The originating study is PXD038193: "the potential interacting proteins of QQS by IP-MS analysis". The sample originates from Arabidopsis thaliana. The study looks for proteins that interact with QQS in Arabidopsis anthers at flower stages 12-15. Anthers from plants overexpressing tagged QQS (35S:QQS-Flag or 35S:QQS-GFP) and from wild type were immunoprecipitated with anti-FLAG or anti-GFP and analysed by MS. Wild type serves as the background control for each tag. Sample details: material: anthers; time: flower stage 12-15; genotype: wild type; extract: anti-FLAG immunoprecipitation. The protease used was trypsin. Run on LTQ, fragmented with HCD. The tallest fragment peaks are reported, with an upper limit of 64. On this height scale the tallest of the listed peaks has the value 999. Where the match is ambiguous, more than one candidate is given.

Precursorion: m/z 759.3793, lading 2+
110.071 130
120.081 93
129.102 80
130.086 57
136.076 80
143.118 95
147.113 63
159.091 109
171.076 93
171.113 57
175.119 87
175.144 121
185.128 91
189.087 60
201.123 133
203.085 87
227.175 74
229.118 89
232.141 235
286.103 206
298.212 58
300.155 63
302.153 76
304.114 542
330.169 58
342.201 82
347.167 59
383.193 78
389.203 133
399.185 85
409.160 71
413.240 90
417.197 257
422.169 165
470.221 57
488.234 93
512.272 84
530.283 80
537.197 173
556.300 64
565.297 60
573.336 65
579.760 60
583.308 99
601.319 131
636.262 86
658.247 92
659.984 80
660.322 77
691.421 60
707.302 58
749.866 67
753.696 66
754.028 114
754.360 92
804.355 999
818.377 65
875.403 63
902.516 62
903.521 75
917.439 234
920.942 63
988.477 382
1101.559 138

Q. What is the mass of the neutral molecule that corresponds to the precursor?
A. M = (m/z − 1.00728) × 2 = 1516.744 Da.

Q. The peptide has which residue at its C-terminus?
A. Lysine [K].

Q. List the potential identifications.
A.
  STDLLALPAVDC[Carbamidomethyl]DK: 0.99

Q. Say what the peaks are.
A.
  129.10 y1-H2O
  130.09 y1-NH3
  143.12 int AV-CO
  147.11 y1
  171.08 b2-H2O
  171.11 int AV
  185.13 int LA
  189.09 b2
  201.12 int DL-CO
  227.18 int LL
  229.12 int DL
  286.10 b3-H2O
  298.21 int LLA
  304.11 b3
  330.17 int TDL
  342.20 int DLL
  383.19 int PAVD
  389.20 a4
  399.19 b4-H2O
  413.24 int DLLA
  417.20 b4
  422.17 y3
  512.27 b5-H2O
  530.28 b5
  537.20 y4
  583.31 b6-H2O
  601.32 b6
  636.26 y5
  658.25 int PAVDC[Carbamidomethyl]D
  707.30 y6
  804.36 y7
  917.44 y8
  988.48 y9
  1101.56 y10

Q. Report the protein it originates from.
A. Protein transport protein SEC24 A (SEC24A, Q9SFU0), residues 711 to 724; number of other genes with the same peptide: 1.

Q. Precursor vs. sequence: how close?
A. Referenced to the computed m/z of 759.3794, the error is -0.2 ppm.

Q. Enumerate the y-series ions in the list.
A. y1, y3, y4, y5, y6, y7, y8, y9 and y10.

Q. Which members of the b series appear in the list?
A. b2, b3, b4, b5 and b6.